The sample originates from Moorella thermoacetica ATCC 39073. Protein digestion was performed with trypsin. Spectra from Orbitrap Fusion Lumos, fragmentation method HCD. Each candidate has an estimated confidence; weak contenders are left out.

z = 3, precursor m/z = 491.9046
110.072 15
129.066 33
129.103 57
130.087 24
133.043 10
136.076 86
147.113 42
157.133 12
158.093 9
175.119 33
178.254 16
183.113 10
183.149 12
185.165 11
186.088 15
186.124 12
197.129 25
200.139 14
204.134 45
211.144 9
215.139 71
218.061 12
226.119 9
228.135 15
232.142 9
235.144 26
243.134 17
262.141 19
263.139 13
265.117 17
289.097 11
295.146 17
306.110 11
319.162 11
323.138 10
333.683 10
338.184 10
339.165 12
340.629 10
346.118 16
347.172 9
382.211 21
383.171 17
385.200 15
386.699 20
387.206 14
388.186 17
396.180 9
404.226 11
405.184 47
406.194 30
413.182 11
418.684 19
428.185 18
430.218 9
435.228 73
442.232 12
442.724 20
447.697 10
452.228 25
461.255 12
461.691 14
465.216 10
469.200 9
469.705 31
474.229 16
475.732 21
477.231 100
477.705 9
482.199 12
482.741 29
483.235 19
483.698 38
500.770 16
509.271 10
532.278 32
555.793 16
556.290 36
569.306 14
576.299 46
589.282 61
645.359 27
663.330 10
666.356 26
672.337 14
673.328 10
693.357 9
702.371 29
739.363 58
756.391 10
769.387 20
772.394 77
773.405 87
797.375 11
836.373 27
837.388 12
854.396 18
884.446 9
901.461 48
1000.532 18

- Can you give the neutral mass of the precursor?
  Neutral mass = 3 × (m/z − 1.00728) = 1472.692 Da.

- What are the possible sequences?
  GAGC[Carbamidomethyl]QVQAIHNYR (firm, 99%)

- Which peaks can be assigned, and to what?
  Imm-H = 110.072 | b2 = 129.066 | Imm-C(cam) = 133.043 | Imm-Y = 136.076 | a3 = 158.093 | y1 = 175.119 | b3 = 186.088 | AGC[Carbamidomethyl] internal = 289.097 | y4++ = 295.146 | y2 = 338.184 | b4 = 346.118 | y6++ = 387.206 | y7-NH3++ = 442.724 | y3 = 452.228 | y8++ = 500.770 | y9-NH3++ = 556.290 | y4 = 589.282 | y11++ = 673.328 | y5 = 702.371 | y6 = 773.405 | y7-NH3 = 884.446 | y7 = 901.461 | y8 = 1000.532
Likely interfering peptide: EIYVASDGK, 2+, precursor 491.25. Ions: y1 = 147.113 | y2 = 204.134 | b2 = 243.134 | y3 = 319.162 | y4 = 406.194 | y5 = 477.231 | b5 = 576.299 | y7 = 739.363